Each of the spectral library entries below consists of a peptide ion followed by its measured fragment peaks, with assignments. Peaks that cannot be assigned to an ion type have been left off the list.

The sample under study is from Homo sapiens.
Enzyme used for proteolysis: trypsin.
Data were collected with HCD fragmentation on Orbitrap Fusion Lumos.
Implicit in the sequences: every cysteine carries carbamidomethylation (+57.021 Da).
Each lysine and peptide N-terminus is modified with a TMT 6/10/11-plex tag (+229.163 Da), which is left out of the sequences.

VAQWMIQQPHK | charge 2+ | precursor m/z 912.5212
110.071(699)[immonium H] 159.091(248)[immonium W] 230.170(7337)[intact tag] 235.120(344)[PH internal]
301.244(2269)[a1] 329.238(3768)[b1] 372.278(675)[a2] 376.276(5203)[y1]
386.183(423)[AQW internal] 400.276(2972)[b2] 500.339(667)[a3] 513.335(1753)[y2]
517.221(374)[AQWM internal] 528.334(4280)[b3] 610.387(10000)[y3] 686.420(958)[a4]
714.413(3161)[b4] 721.423(1707)[y4-NH3] 738.444(775)[y4] 845.454(5038)[b5]
849.482(1224)[y5-NH3] 866.507(1392)[y5] 904.015(942)[p-NH3 2+] 904.510(1781)[p-NH3 2+ isotope]
958.536(2376)[b6] 979.586(1269)[y6] 1086.595(2446)[b7] 1110.627(908)[y7]
1111.625(1156)[y7 isotope] 1214.652(1760)[b8] 1215.652(2481)[b8 isotope] 1296.706(648)[y8]
1297.709(907)[y8 isotope] 1495.800(709)[y10] 1496.802(1194)[y10 isotope]
How sure: high, 99%

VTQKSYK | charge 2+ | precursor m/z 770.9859
230.170(10000)[intact tag] 301.242(2006)[a1] 329.238(2431)[b1] 376.276(2318)[y1]
558.348(1476)[b3] 606.871(2151)[y6 2+] 626.374(1953)[y3] 761.977(2420)[p-H2O 2+]
915.601(1628)[b4] 983.623(1802)[y4] 1002.630(1691)[b5] 1212.733(5556)[y6]
How sure: fairly high, 95%